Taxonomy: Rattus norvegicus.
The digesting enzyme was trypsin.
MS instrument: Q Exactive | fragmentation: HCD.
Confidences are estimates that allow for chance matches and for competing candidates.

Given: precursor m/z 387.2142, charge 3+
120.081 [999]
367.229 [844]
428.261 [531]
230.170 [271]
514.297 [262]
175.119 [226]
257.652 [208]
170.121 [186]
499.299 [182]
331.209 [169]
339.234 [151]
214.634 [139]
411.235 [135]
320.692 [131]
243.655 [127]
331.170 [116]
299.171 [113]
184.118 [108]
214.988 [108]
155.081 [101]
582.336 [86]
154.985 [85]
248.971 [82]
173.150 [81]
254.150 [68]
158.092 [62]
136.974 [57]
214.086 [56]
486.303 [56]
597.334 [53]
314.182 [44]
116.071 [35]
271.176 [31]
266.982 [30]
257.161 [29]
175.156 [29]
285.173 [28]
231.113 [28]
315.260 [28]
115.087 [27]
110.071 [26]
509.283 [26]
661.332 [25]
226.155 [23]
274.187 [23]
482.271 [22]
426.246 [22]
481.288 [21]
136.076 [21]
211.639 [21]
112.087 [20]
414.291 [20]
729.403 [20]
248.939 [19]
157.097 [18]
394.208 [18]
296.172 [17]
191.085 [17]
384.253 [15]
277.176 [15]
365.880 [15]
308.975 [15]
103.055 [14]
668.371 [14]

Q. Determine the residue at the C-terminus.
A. Residue: arginine (R).

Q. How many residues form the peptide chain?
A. Number of residues: 8.

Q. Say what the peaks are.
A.
110.071 → immonium H
112.087 → immonium R-NH3
120.081 → immonium F
155.081 → PG internal
157.097 → GV internal
158.092 → y1-NH3
175.119 → y1
184.118 → b1^2+
214.634 → y4^2+
230.170 → intact tag
254.150 → PGV internal
257.161 → y2-NH3
257.652 → b2^2+
274.187 → y2
314.182 → y3-NH3
331.170 → b3^2+
331.209 → y3
339.234 → a1
365.880 → p-CH4SO^3+
367.229 → b1
411.235 → y4-NH3
428.261 → y4
482.271 → y5-NH3
486.303 → a2
499.299 → y5
514.297 → b2
582.336 → y6-CH4SO
597.334 → b3-CH4SO
661.332 → b3
668.371 → b4-CH4SO
729.403 → y7-CH4SO

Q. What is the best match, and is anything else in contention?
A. (+229.16)-HFM(+15.99)APGVR (99%)

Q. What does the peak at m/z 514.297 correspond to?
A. m/z 514.297 is identified as b2, representing the first 2 residues (HF), charge 1+.